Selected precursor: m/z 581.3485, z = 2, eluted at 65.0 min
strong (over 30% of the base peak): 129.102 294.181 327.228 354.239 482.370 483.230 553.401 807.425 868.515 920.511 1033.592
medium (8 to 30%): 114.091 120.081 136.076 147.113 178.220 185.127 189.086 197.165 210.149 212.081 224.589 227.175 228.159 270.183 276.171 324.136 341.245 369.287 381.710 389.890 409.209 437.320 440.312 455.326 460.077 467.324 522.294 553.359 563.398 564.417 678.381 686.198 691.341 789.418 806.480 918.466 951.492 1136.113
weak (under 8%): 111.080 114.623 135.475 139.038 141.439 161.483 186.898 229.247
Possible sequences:
1. KLIEGVLDFK: firm, 99%
Elemental formula: C55H92N12O15
Precursor error: +1.7 ppm
Matched intensity: 37%
Cleavages seen: 8 of 9
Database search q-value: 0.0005
Protein: Carnitine O-acetyltransferase (CRAT, P43155)
Order not fixed by the main ion series: G5-V6
Assignments: y1 147.113, y2 294.181, y3 409.209, y4 522.294, y6 678.381, y7 807.425, y8 920.511, y9 1033.592, b8 868.515, y1-H2O 129.102, y2-H2O 276.171, y7-H2O 789.418, int(GVL) 270.183, imm. F 120.081

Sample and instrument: The sample was prepared from Homo sapiens. Sample details: extract: HLA-I bound peptides (immunoprecipitation). Digestion: none; peptides measured without protease treatment. Fragmentation: HCD; instrument: Orbitrap Fusion Lumos.